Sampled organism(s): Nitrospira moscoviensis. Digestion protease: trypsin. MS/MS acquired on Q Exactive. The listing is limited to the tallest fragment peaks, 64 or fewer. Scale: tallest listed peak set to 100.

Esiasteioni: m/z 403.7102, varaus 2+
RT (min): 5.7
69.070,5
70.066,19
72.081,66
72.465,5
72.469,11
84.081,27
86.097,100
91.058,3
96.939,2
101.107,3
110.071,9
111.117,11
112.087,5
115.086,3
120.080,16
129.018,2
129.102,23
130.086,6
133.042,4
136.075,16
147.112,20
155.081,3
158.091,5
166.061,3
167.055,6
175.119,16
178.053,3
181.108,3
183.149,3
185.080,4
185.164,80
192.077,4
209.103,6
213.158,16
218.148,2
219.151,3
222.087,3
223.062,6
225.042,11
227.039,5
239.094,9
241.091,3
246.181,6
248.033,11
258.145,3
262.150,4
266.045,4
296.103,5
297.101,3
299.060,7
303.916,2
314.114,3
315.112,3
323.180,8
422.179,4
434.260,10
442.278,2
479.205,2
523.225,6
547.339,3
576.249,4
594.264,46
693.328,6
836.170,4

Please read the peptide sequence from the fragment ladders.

Neutral mass 805.406 Da (precursor m/z 403.7102, 2+).

y series, reading in from the C-terminus, initial value water plus a proton (19.018):
y1 175.119: +156.101 = R
y2 262.150: +87.031 = S
y3 422.179: +160.029 = C(+57.02)
y4 523.225: +101.046 = T
y5 594.264: +71.039 = A
y6 693.328: +99.064 = V
Remainder from the last y ion to MH+: 113.09 = L/I

Record: peptide LVATC(+57.02)SR, matched; mass 805.412 Da, calculated. Telling L from I takes more than these masses.

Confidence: 99%
Ions assigned: immonium L/I 86.097, a2 185.164, immonium V 72.081, y5 594.264, b2 213.158, y1 175.119, y4 523.225, y6 693.328, immonium R-NH3 112.087, y1-NH3 158.091, immonium C(cam) 133.042, y2 262.150, y5-H2O 576.249, y3 422.179